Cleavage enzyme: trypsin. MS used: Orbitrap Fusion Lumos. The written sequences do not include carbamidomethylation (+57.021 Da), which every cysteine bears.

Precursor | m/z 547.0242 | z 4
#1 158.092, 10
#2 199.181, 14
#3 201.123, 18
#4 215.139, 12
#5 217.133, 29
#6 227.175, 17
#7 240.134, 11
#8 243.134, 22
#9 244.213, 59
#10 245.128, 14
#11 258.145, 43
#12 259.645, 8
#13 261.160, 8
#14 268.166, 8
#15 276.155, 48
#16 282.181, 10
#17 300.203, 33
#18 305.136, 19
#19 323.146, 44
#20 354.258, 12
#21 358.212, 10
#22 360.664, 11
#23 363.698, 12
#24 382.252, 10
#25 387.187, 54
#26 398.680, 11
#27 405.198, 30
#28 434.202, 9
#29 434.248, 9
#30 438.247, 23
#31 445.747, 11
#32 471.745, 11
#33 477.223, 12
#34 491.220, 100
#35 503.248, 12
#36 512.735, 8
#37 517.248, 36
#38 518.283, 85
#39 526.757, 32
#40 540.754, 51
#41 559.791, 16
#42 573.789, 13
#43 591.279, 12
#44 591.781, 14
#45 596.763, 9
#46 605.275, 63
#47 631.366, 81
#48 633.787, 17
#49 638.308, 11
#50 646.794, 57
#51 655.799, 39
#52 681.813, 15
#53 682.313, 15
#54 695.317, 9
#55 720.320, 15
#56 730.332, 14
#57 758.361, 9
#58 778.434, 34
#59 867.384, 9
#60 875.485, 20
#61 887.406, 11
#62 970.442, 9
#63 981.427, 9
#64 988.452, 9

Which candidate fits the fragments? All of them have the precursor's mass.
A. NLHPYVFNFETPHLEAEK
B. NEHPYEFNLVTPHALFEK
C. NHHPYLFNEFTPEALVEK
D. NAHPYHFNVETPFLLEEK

Candidate D: NAHPYHFNVETPFLLEEK. b and y ions with a match: 2 for A, 1 for B, 1 for C and 18 for D.

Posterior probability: 99%
Explained peaks: {"491.220": "b8^2", "518.283": "y4", "631.366": "y5", "605.275": "b10^2", "646.794": "b11-H2O^2", "387.187": "y3-H2O", "540.754": "b9^2", "276.155": "y2", "323.146": "b3", "258.145": "y2-H2O", "655.799": "b11^2", "778.434": "y6", "405.198": "y3", "217.133": "internal-PF-CO", "438.247": "y7^2", "243.134": "internal-LE", "875.485": "y7", "305.136": "b3-H2O", "227.175": "internal-LL", "720.320": "b6", "245.128": "internal-PF", "199.181": "internal-LL-CO", "215.139": "internal-LE-CO", "360.664": "b6^2", "158.092": "a2", "358.212": "internal-PFL", "596.763": "b10-NH3^2", "981.427": "b8", "434.202": "b7^2", "695.317": "b12-H2O^2", "758.361": "internal-PYHFNV", "867.384": "b7", "261.160": "internal-FL", "259.645": "y4^2"}